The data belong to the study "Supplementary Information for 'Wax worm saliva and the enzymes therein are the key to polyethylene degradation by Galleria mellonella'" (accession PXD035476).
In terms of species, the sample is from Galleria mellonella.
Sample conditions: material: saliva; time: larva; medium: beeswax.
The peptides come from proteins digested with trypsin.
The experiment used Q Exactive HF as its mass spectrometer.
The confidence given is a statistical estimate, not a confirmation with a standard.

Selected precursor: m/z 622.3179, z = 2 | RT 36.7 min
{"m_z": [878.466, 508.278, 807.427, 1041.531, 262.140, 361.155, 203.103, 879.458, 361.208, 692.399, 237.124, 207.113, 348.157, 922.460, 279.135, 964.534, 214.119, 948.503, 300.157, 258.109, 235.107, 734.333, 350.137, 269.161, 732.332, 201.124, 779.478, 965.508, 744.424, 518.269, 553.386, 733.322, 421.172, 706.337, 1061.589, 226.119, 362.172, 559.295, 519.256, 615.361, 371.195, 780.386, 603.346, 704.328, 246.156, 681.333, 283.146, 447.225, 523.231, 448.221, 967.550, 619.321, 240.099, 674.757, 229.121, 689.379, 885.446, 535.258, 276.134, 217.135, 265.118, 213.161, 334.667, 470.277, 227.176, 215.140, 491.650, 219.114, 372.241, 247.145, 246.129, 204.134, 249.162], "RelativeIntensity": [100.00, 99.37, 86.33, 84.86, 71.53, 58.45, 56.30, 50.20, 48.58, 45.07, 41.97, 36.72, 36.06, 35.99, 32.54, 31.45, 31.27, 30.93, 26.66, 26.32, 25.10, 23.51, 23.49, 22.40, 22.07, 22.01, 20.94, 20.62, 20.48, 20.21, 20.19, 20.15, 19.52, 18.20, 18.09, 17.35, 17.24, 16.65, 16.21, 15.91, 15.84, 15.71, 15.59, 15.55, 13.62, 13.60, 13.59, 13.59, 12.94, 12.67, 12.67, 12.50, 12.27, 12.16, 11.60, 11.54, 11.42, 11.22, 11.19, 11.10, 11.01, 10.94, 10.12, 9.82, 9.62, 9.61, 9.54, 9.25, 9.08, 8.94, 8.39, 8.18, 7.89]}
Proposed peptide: TTYADAIFVDK (99%)
Modifications: none
Chemical formula: C57H86N12O19
Theoretical neutral mass: 1242.6132 Da
Mass error: +6.5 ppm
Bond coverage: 7 of 10
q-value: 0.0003
Protein: Serpin B8-like (LOC113512298, A0A6J1WET7)
Order not fixed by the main ion series: A6-I7, D10-K11
Marked peaks: 203.10 (b2), 258.11 (int(ADA)), 262.14 (y2), 300.16 (int(DAI)), 348.16 (b3-H2O), 350.14 (int(YAD)), 361.21 (y3), 362.17 (int(FVD)), 371.20 (int(ADAI)), 421.17 (int(YADA)), 447.23 (int(DAIF)), 508.28 (y4), 603.35 (y5-H2O), 692.40 (y6), 807.43 (y7), 878.47 (y8), 1041.53 (y9)